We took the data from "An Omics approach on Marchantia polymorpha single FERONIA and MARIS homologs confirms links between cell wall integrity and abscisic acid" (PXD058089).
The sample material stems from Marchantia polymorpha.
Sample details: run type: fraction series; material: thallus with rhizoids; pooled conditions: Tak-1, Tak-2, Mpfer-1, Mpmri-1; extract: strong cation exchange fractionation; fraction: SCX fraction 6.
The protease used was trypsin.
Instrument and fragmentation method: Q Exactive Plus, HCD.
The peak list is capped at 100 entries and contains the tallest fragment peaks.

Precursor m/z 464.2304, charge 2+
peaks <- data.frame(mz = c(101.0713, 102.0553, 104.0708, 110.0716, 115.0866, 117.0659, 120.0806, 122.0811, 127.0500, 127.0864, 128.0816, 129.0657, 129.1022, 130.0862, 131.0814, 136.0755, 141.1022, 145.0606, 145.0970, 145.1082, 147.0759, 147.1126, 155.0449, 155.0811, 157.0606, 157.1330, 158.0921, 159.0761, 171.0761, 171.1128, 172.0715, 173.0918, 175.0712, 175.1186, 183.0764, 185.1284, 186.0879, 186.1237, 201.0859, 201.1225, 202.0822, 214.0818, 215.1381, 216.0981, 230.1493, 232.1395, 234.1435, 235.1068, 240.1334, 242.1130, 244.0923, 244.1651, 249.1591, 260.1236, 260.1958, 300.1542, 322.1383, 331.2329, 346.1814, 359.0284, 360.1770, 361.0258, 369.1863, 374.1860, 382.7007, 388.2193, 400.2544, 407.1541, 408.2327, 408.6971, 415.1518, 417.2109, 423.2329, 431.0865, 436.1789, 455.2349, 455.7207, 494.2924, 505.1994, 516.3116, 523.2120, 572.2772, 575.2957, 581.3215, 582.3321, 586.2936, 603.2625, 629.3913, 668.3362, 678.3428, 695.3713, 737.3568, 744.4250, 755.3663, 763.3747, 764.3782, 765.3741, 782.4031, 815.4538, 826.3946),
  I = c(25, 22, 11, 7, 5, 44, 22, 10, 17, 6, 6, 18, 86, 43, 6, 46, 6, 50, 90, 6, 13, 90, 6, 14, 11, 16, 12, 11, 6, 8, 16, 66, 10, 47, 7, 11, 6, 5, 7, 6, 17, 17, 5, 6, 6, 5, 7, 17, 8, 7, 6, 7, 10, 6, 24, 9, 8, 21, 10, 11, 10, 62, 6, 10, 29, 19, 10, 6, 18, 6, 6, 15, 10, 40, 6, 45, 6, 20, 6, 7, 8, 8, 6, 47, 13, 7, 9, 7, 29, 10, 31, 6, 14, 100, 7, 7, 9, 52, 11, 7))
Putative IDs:
1. TASSSAFTR, moderate
2. GSSNSYAIK isolated at M+1, very low
Observed mass: 926.446 Da
Identified fragments (first sequence):
mz,ion
175.1186,y1
423.2329,y3
668.3362,y6
755.3663,y7
173.0918,b2
260.1236,b3
158.0921,y1-17
737.3568,y7-18
155.0811,b2-18
242.1130,b3-18
145.0970,a2
455.7207,precursor-17(2+)
120.0806,Imm-F